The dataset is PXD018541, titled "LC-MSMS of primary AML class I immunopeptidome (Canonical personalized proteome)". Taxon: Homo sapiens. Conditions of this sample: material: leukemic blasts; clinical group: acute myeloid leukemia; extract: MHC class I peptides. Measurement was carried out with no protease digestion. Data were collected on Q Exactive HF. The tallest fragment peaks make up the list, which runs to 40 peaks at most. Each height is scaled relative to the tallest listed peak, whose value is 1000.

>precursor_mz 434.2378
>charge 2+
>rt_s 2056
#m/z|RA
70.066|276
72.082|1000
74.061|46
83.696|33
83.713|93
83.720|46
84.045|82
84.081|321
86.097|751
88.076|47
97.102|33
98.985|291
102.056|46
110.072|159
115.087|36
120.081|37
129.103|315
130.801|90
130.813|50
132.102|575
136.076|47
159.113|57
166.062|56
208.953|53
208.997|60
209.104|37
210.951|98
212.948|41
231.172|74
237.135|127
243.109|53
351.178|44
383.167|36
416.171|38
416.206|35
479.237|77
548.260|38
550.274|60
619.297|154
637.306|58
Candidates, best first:
  VHNQASVL: 0.99
Mods: none
Elemental formula: C37H62N12O12
Theoretical neutral mass: 866.4610 Da
Intensity explained: 58%
Residues whose order the peaks leave open: V1-H2
Assigned peaks:
72.082 imm. V
84.045 imm. Q-NH3
86.097 imm. L/I
110.072 imm. H
132.102 y1
231.172 y2
237.135 b2
243.109 NQ internal
351.178 b3
479.237 b4
550.274 b5
619.297 b6-H2O
637.306 b6